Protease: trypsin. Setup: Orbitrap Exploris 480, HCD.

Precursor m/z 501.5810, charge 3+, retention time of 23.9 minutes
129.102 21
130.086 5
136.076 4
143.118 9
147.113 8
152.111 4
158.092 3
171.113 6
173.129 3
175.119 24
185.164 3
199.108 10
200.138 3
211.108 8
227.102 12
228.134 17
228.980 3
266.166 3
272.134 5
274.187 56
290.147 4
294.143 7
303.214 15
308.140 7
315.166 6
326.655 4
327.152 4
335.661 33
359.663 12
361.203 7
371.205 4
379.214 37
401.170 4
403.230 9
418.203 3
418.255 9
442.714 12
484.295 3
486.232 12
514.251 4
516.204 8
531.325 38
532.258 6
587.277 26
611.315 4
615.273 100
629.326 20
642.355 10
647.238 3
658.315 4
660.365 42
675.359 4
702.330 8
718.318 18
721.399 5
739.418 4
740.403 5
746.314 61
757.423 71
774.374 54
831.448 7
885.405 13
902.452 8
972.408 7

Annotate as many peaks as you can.
147.113 (y1); 303.214 (y2); 152.111 (y2 2+); 531.325 (y4); 266.166 (y4 2+); 660.365 (y5); 757.423 (y6); 379.214 (y6 2+); 702.330 (y11 2+); 371.205 (b3); 486.232 (b4); 615.273 (b5); 308.140 (b5 2+); 746.314 (b6); 972.408 (b8); 129.102 (y1-H2O); 130.086 (y1-NH3); 642.355 (y5-H2O); 587.277 (a5); 718.318 (a6); 199.108 (int(PE-CO)); 227.102 (int(PE)); 272.134 (int(DR)); 516.204 (int(DRDE)); 611.315 (int(PELDR))

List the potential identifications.
VDRDEMPELDRK, probability 0.99

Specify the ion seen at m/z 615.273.
The m/z 615.273 peak is b5, meaning the first 5 residues (VDRDE), charge 1+.